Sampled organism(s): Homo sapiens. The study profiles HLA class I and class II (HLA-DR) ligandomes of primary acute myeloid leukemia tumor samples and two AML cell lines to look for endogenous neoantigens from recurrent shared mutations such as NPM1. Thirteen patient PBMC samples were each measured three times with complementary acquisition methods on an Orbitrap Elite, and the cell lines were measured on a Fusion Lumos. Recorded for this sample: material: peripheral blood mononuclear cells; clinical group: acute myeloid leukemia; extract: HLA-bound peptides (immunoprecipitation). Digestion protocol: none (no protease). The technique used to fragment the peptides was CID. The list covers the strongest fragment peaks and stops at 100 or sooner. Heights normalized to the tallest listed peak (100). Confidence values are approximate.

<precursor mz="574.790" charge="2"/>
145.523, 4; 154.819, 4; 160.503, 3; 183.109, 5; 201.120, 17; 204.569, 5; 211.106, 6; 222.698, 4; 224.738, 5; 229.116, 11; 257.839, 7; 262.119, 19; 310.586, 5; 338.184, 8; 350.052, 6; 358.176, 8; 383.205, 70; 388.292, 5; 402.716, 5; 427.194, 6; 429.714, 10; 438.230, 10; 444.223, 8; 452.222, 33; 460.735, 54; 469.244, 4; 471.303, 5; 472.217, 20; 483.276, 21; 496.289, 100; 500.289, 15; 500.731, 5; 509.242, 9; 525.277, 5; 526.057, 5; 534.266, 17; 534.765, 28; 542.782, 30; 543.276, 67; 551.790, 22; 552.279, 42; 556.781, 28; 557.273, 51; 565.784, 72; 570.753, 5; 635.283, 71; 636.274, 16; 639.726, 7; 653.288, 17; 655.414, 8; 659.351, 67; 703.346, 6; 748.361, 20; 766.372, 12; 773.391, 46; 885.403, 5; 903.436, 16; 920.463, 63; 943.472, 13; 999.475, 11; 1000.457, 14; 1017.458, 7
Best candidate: EVFNYIHNI
Match probability: 0.99
Mods: none | Share of listed intensity explained: 61% | Bond coverage: 7 of 8 | Protein: Vacuolar protein sorting-associated protein 8 homolog (VPS8, Q8N3P4) | Neutral mass: 1147.565 Da | Residues whose order the peaks leave open: E1-V2
Fragment annotation: 383.205 is y3, 496.289 is y4, 659.351 is y5, 773.391 is y6, 920.463 is y7, 460.735 is y7²⁺, 229.116 is b2, 653.288 is b5, 766.372 is b6, 903.436 is b7, 452.222 is b7²⁺, 509.242 is b8²⁺, 211.106 is b2-H2O, 358.176 is b3-H2O, 472.217 is b4-H2O, 635.283 is b5-H2O, 636.274 is b5-NH3, 748.361 is b6-H2O, 999.475 is b8-H2O, 1000.457 is b8-NH3, 500.731 is b8-NH3²⁺, 201.120 is a2, 565.784 is p-H2O²⁺, 262.119 is internal FN